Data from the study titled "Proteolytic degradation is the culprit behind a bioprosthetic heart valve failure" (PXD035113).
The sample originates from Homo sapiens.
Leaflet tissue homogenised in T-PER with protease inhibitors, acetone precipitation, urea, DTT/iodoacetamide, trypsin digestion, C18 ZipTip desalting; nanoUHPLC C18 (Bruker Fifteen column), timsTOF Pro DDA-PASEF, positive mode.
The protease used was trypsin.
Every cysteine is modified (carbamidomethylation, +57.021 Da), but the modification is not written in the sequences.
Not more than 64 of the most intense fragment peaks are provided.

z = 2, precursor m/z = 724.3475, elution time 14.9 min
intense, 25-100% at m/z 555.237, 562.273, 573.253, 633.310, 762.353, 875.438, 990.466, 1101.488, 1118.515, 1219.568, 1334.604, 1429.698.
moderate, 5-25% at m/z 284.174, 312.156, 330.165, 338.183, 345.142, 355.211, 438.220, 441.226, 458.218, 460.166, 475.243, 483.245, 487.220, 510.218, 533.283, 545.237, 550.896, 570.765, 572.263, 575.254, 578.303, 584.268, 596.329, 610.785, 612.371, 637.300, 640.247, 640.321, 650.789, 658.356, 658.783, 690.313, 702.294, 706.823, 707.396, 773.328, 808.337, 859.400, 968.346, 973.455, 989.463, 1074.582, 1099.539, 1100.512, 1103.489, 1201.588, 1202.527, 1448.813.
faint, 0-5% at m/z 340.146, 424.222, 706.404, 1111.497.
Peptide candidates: {"IDTQDIEASHYR": "99%"}
Modifications: none
Chemical formula: C61H94N18O23
Monoisotopic mass: 1446.6739 Da
Intensity explained: 71%
Precursor neutral mass: 1446.680 Da
Fragment ions: 312.156 [b3-H2O], 330.165 [b3], 338.183 [y2], 345.142 [internal DTQ], 438.220 [y7^2], 458.218 [b4], 460.166 [internal DTQD], 475.243 [y3], 487.220 [y8-NH3^2], 545.237 [y4-NH3], 555.237 [b5-H2O], 562.273 [y4], 573.253 [b5], 633.310 [y5], 637.300 [b11^2], 762.353 [y6], 875.438 [y7], 973.455 [b9], 990.466 [y8], 1100.512 [y9-H2O], 1101.488 [y9-NH3], 1118.515 [y9], 1202.527 [y10-NH3], 1219.568 [y10], 1334.604 [y11]